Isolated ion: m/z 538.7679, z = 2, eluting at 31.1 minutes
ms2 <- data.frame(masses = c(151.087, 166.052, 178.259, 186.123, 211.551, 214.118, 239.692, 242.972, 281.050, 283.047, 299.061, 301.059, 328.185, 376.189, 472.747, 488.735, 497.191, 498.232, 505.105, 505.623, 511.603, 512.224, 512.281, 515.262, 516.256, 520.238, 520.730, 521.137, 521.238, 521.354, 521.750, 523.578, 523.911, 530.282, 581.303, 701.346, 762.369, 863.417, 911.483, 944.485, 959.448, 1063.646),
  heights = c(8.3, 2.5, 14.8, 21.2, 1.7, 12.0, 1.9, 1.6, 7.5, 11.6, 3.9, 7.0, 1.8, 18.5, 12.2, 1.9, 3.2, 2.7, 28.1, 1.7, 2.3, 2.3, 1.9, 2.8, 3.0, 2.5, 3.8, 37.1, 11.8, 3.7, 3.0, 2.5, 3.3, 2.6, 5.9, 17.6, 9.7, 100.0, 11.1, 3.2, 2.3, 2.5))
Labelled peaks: 166.052 = y1 +M(+15.99); 376.189 = y3 +PL; 762.369 = y6 +KEE; 863.417 = y7 +T; 214.118 = b2 +NV; 701.346 = b6; 911.483 = b8 +PL; 186.123 = a2
Proposed peptide: NVTKEEPLM(+15.99)
Confidence: 99%
Other possibilities: none close
PTMs: oxidation on M9
Monoisotopic mass: 1075.5220 Da
Precursor error: -0.7 ppm
Cleavages seen: 4 of 8
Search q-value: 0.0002
Taxon: Homo sapiens
Measured neutral mass: 1075.521 Da

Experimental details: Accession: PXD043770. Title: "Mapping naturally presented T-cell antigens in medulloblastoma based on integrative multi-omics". The sample was obtained from Homo sapiens. Conditions of this sample: material: brain tumor tissue; clinical group: medulloblastoma; extract: HLA class I immunoprecipitation (W6/32). Measurement was carried out with no protease digestion. Note that the data were acquired on Orbitrap Fusion Lumos with CID fragmentation.